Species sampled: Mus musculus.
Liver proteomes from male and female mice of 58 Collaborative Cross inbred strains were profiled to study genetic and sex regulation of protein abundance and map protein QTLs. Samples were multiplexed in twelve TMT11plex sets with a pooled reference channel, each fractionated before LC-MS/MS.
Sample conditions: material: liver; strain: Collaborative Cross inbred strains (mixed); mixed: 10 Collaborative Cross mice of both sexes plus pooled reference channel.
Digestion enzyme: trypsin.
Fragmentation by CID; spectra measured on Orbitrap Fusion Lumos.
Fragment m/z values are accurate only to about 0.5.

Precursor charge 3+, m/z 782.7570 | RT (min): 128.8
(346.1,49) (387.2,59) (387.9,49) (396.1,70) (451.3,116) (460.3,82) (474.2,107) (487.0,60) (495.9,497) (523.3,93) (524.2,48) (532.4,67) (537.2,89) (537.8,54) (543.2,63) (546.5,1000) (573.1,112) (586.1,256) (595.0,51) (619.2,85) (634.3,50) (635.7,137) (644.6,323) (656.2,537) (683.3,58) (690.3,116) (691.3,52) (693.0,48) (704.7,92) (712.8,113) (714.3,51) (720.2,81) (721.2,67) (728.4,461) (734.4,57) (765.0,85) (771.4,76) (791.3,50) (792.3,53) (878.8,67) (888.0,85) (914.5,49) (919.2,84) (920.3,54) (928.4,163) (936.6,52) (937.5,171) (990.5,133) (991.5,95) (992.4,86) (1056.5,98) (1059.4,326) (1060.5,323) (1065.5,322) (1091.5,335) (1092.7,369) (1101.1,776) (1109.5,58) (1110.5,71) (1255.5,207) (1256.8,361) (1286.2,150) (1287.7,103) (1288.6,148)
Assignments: y3 (346.1), y4 (474.2), y5 (573.1), y6 (720.2), y9 (1059.4), y11 (1255.5), b3 (543.2), b4 (690.3), b5 (791.3), b6 (919.2), b6++ (460.3), b7 (990.5), b7++ (495.9), b8 (1091.5), b8++ (546.5), b9++ (595.0), b10 (1287.7), b10++ (644.6), b11++ (693.0), b14++ (888.0), b15++ (937.5), b17++ (1065.5), b4 isotope (691.3), b6 isotope (920.3), b7 isotope (991.5)
Hits: {"[TMT6plex]-LEAFTQATPVPLEFVQQAQ": "90%"}
Molecular formula: C105[13C]4H169N24[15N]O32
Calculated mass: 2345.2470 Da
Precursor error: +0.9 ppm
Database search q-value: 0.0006
Protein match: Protein PRRC1 (Prrc1, Q3UPH1)
Cleavage: one end was not made by the enzyme